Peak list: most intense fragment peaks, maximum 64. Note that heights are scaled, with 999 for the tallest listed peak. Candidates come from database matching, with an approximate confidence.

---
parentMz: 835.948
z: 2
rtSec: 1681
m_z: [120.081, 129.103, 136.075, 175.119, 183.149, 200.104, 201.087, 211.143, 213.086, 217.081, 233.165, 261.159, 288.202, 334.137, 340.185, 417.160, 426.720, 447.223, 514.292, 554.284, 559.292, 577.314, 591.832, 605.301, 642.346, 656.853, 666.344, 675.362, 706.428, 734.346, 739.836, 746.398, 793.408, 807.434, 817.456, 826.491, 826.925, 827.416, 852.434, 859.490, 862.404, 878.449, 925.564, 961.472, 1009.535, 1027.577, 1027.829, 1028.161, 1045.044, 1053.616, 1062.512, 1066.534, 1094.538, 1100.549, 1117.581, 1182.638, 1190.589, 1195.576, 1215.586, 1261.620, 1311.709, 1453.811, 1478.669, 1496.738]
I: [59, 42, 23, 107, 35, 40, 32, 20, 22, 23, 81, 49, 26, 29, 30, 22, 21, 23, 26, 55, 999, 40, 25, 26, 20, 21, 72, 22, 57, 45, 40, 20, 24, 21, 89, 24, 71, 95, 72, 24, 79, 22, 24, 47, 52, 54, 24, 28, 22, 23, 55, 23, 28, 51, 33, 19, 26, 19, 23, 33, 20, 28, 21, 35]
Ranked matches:
#1 VPFRVVQVQEEAAQA: strong
Theoretical neutral mass: 1669.8788 Da; Explained intensity: 9%; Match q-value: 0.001; Organism: Akkermansia muciniphila; Order not shown by the fragments: V1-Q7, A12-A15
Assigned peaks:
mz,ion
120.081,immonium F
200.104,y2-H2O
201.087,y2-NH3
591.832,b10^2
826.491,b7
826.925,prec-H2O^2
925.564,b8
1053.616,b9
1311.709,b11
Looks chimeric with: LFADYYKTHEAQAEVDKAAQTVQETNNTR [z=4] - y1 175.119, b2 261.159, b4 447.223, y5 605.301, y6 734.346, y7 862.404, y8 961.472, y9 1062.512

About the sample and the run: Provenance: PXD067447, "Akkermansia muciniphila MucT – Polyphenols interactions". The sample analysed here came from Akkermansia muciniphila ATCC BAA-835. The digestion used trypsin. Spectra were recorded on Orbitrap Exploris 480 using HCD fragmentation.